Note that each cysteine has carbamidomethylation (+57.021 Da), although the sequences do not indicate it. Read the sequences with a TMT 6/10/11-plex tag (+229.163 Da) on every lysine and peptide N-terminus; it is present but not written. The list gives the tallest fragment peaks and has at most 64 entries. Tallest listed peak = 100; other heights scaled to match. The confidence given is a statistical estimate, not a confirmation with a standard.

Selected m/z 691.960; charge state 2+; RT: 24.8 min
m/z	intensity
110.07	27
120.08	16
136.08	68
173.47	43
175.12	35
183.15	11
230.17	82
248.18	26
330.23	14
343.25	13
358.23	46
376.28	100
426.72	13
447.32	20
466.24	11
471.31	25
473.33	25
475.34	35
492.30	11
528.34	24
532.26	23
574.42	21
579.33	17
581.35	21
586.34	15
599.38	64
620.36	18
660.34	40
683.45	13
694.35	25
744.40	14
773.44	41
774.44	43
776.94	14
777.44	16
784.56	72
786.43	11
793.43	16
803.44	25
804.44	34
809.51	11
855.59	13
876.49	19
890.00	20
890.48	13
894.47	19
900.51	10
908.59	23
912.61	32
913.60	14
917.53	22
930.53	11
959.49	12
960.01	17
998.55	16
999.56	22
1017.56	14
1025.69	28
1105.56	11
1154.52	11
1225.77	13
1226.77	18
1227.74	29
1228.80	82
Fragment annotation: 230.17 -> whole tag | 330.23 -> a1+ | 358.23 -> b1+ | 376.28 -> y1+ | 471.31 -> b2+ | 475.34 -> y2+ | 528.34 -> b3+ | 574.42 -> y3+ | 581.35 -> b4-H2O+ | 599.38 -> b4+ | 683.45 -> precursor-NH3++ | 784.56 -> y5+ | 809.51 -> b6+ | 855.59 -> y6+ | 908.59 -> b7+ | 912.61 -> y7+ | 1025.69 -> y8+
Peptide call: QLGAPIVVK
Confidence: 0.99
Calculated mass: 1381.9063 Da
Intensity explained: 37%
Bond coverage: 7 of 8
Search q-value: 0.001
Protein: phosphoribosylamine--glycine ligase (CHLRE_18g749497v5, A0A2K3CNK2)
Protein's organism: Chlamydomonas reinhardtii
Precursor neutral mass: 1381.905 Da

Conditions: Sample organism: Chlamydomonas reinhardtii. Experimental condition: material: extracellular vesicles from culture medium. Peptides were generated by digestion with trypsin. The measurements used Orbitrap Fusion as the mass spectrometer and HCD for fragmentation.